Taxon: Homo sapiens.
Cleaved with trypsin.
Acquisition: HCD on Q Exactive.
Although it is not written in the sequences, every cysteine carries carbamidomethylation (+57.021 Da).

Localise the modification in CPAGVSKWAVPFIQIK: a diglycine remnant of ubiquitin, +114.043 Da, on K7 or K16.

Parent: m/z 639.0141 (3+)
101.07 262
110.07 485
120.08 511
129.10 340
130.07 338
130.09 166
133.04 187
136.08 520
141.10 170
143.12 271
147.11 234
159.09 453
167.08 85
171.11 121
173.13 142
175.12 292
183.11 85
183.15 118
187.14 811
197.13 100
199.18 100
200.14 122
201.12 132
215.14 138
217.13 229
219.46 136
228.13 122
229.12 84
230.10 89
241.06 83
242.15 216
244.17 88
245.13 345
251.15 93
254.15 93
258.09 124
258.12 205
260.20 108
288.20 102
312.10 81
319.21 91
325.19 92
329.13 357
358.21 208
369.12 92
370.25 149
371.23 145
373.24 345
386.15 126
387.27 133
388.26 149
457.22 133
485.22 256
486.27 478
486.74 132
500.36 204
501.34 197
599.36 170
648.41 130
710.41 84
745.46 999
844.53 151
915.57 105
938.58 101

On the basis of y1 at 147.11, y6 2+ at 373.24 and y6 at 745.46, the site that fits is K7, not K16. The answer is K7, corresponding to CPAGVSK[GG]WAVPFIQIK.

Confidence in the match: secure
Annotation:
- y6, 745.46
- immonium F, 120.08
- internal PFIQ, 486.27
- immonium W, 159.09
- b3, 329.13
- y6 2+, 373.24
- y1-H2O, 129.10
- immonium Q, 101.07
- b5, 485.22
- y1, 147.11
- internal PFI, 358.21
- y4, 501.34
- a1, 133.04
- internal PFIQI, 599.36
- y1-NH3, 130.09
- y7, 844.53
- y3, 388.26
- y3-H2O, 370.25
- y3-NH3, 371.23
- a5, 457.22
- y5, 648.41
- b4, 386.15
- b2, 258.09
- internal AGV, 228.13
- y2, 260.20
- y8, 915.57
- internal PAGV, 325.19
- a2, 230.10